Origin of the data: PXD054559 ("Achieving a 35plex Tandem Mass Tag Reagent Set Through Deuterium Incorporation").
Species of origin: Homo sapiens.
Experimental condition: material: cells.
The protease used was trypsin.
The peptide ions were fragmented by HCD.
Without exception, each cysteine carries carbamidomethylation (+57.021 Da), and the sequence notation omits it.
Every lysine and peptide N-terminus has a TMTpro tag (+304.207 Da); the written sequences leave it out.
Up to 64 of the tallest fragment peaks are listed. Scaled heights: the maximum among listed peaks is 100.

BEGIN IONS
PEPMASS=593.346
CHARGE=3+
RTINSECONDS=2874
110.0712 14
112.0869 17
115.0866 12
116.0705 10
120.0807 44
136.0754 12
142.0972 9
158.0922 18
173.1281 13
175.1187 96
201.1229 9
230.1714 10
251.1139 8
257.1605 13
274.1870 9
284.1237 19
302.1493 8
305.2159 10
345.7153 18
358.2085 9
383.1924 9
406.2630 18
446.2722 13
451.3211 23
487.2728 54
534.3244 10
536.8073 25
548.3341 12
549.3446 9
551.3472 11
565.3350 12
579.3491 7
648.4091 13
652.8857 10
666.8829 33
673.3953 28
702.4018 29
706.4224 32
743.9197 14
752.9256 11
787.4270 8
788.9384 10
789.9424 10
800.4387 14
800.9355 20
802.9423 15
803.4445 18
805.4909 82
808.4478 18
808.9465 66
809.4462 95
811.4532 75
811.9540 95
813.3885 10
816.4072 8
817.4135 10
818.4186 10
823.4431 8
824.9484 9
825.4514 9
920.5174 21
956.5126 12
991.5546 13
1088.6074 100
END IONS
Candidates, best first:
* TQRPADVIFATVR (99%)
Molecular formula: C73[13C]7H133N21[15N]2O22 | Calculated mass: 1777.0171 Da | Matched intensity: 53% | Bonds covered: 11 of 12 | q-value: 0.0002 | Residues whose order the peaks leave open: I8-F9
Assignments: 1088.6074 = y10 | 175.1187 = y1 | 805.4909 = y7 | 487.2728 = b6++ | 120.0807 = imm. F | 666.8829 = b9++ | 706.4224 = y6 | 702.4018 = b10++ | 673.3953 = b3-NH3 | 536.8073 = b7++ | 920.5174 = y8 | 284.1237 = int. PAD | 406.2630 = b1 | 158.0922 = y1-NH3 | 345.7153 = b3++ | 112.0869 = imm. R-NH3 | 743.9197 = b11-H2O++ | 257.1605 = y2-NH3 | 173.1281 = int. TV-CO | 446.2722 = y4 | 991.5546 = y9 | 956.5126 = b6-NH3 | 752.9256 = b11++ | 534.3244 = b2 | 305.2159 = whole tag | 358.2085 = y3-NH3 | 274.1870 = y2 | 383.1924 = int. PADV | 201.1229 = int. TV